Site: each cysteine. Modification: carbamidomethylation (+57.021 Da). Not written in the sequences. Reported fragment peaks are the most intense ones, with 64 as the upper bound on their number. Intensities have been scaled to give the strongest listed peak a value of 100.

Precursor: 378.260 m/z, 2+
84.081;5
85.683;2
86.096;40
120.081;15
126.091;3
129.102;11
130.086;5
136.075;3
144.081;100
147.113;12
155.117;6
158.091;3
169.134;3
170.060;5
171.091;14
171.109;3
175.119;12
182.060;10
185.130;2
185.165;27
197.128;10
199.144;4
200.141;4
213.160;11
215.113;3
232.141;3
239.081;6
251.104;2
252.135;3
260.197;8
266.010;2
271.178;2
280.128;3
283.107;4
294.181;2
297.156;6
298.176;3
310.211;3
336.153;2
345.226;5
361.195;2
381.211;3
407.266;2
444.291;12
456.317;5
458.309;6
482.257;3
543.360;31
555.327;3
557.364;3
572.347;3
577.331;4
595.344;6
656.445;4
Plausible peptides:
1. VIVVLGR (confidence 0.99)
Modified residues: none | Chemical formula: C35H66N10O8 | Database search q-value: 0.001 | Observed mass: 754.505 Da | Order taken from the database: none
Assigned peaks: 86.096: imm(L/I), 158.091: y1-NH3, 175.119: y1, 185.165: a2, 213.160: b2, 215.113: y2-NH3, 232.141: y2, 345.226: y3, 444.291: y4, 543.360: y5, 656.445: y6

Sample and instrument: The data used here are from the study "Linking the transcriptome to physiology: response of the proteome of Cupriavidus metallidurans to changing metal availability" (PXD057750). The sample material stems from Cupriavidus metallidurans CH34. Recorded for this sample: medium: Tris-buffered mineral salt medium with sodium gluconate. Peptides were generated by digestion with trypsin. The spectra come from Orbitrap Exploris 480, and fragmentation was by HCD.